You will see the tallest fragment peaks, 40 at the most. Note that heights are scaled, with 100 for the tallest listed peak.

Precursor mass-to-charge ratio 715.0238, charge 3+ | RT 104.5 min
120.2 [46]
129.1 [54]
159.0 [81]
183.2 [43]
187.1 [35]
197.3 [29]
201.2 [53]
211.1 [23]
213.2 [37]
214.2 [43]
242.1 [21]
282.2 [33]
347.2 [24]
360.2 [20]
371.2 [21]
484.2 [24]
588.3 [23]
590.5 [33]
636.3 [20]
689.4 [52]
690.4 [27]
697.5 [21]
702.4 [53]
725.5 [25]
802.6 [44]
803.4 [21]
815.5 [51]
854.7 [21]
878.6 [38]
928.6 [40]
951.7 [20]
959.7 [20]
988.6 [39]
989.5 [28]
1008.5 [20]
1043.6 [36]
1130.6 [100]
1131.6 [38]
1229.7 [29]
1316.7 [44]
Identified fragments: [(159.0, "imm(W)"), (129.1, "y1-H2O"), (689.4, "y6"), (120.2, "imm(F)"), (802.6, "y7"), (214.2, "a2"), (988.6, "y8"), (590.5, "y5"), (989.5, "y8 isotope"), (690.4, "y6 isotope"), (242.1, "b2"), (803.4, "y7 isotope"), (371.2, "b3-H2O"), (951.7, "y15++")]
Likeliest peptide: QLFPDFEFMWLVDEAKK (0.90)
Modifications: none; Matched intensity: 37%; Source protein: AarF domain-containing protein kinase 1 (Adck1, Q9D0L4); Protein positions: 202-218

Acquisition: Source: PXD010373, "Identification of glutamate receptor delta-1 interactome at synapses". Taxon: Mus musculus. Recorded for this sample: strain: Swiss; material: brain synaptic membrane fraction; time: postnatal day 15; extract: immunoprecipitation, on-bead tryptic digest. The peptides come from proteins digested with trypsin. Spectra from Orbitrap Fusion Lumos, fragmentation method HCD. Low-resolution MS/MS; allow 0.5 m/z on fragment masses.